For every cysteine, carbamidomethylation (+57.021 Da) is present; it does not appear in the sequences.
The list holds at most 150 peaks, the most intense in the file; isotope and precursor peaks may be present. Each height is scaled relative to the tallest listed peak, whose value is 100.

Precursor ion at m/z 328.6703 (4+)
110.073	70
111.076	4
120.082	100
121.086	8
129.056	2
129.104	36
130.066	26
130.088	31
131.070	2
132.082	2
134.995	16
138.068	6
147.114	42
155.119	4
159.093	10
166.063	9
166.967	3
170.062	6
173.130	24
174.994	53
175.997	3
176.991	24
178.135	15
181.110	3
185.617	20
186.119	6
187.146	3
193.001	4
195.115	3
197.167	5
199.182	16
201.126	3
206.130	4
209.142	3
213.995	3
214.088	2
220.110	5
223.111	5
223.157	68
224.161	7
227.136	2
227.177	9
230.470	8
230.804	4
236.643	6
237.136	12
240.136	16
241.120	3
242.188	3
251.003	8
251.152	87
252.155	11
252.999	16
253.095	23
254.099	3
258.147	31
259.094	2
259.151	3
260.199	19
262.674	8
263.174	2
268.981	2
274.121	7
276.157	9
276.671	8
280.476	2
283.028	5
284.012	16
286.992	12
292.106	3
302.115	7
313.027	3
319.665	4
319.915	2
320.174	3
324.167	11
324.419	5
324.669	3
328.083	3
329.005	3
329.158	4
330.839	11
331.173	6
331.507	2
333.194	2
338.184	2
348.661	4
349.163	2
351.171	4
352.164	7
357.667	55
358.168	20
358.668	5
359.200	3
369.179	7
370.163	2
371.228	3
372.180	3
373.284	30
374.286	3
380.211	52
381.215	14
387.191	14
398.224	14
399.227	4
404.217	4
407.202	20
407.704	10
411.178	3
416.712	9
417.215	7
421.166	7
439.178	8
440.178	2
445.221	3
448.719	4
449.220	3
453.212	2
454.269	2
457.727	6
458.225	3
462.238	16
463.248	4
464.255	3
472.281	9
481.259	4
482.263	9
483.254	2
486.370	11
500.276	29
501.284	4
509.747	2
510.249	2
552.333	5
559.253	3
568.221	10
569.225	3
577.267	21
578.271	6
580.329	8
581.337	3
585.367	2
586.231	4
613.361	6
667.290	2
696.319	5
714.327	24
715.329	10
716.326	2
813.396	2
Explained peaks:
110.073,imm H
111.076,imm H isotope
120.082,imm F
121.086,imm F isotope
129.104,y1-H2O
130.088,y1-NH3
147.114,y1
159.093,imm W
173.130,internal TV-CO
201.126,internal TV
209.142,internal VH-CO
223.111,y3-NH3²⁺
223.157,a2
224.161,a2 isotope
237.136,internal VH
251.152,b2
252.155,b2 isotope
253.095,internal HD
254.099,internal HD isotope
258.147,y2-H2O
259.151,y2-H2O isotope
274.121,internal DW-CO
276.157,y2
302.115,internal DW
320.174,internal TVH-H2O
324.167,prec-H2O⁴⁺
324.419,prec-H2O⁴⁺ isotope
324.669,prec-H2O⁴⁺ 2nd isotope
338.184,internal TVH
348.661,y5-H2O²⁺
349.163,y5-H2O²⁺ isotope
352.164,internal VHD
357.667,y5²⁺
358.168,y5²⁺ isotope
358.668,y5²⁺ 2nd isotope
359.200,b6-H2O²⁺
380.211,b3-H2O
381.215,b3-H2O isotope
398.224,b3
399.227,b3 isotope
407.202,y6²⁺
407.704,y6²⁺ isotope
416.712,b7-H2O²⁺
417.215,b7-H2O²⁺ isotope
439.178,internal HDW
440.178,internal HDW isotope
448.719,y7-H2O²⁺
449.220,y7-H2O²⁺ isotope
453.212,internal TVHD
457.727,y7²⁺
458.225,y7²⁺ isotope
462.238,y3
481.259,b4-H2O
509.747,b8-H2O²⁺
510.249,b8-H2O²⁺ isotope
559.253,y4-H2O
568.221,internal HDWE
569.225,internal HDWE isotope
577.267,y4
578.271,y4 isotope
580.329,b5-H2O
581.337,b5-H2O isotope
696.319,y5-H2O
714.327,y5
715.329,y5 isotope
716.326,y5 2nd isotope
813.396,y6
Possible peptides:
  HLFTVHDWEK [99%]
Formula: C62H86N16O16
Share of listed intensity explained: 62%
From protein: Cytoplasmic dynein 2 heavy chain 1 (DYNC2H1, Q8NCM8)
Position in protein: 875-884
Precursor neutral mass: 1310.652 Da

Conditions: Sample organism: Homo sapiens. The digest was prepared with trypsin. Fragmented by HCD.